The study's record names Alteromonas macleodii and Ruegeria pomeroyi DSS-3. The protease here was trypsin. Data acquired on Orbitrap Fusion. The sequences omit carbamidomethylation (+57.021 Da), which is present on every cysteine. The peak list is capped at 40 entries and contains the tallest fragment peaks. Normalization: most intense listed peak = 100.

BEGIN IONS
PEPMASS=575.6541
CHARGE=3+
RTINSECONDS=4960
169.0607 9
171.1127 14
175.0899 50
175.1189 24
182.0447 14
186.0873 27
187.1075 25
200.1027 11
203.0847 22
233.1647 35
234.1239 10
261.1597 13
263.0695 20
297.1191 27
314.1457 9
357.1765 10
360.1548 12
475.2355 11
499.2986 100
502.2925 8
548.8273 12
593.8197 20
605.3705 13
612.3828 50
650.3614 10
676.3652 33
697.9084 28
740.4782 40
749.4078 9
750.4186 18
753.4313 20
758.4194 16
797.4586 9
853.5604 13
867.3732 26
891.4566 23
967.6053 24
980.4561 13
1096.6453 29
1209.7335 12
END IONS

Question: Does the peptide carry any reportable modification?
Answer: No modifications to list.

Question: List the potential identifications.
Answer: MAQGQIENLKLPQVR
Probability correct: 0.99

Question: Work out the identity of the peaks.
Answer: 175.0899 -> a2, 175.1189 -> y1, 186.0873 -> internal QG, 200.1027 -> internal AQ, 203.0847 -> b2, 314.1457 -> internal QGQ, 357.1765 -> internal IEN, 499.2986 -> y4, 548.8273 -> y9 2+, 605.3705 -> y10 2+, 612.3828 -> y5, 697.9084 -> y12 2+, 740.4782 -> y6, 753.4313 -> y13-NH3 2+, 797.4586 -> y14 2+, 853.5604 -> y7, 967.6053 -> y8, 1096.6453 -> y9, 1209.7335 -> y10

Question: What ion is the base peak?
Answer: What appears at m/z 499.2986 is y4, namely the last 4 residues (PQVR), charge 1+.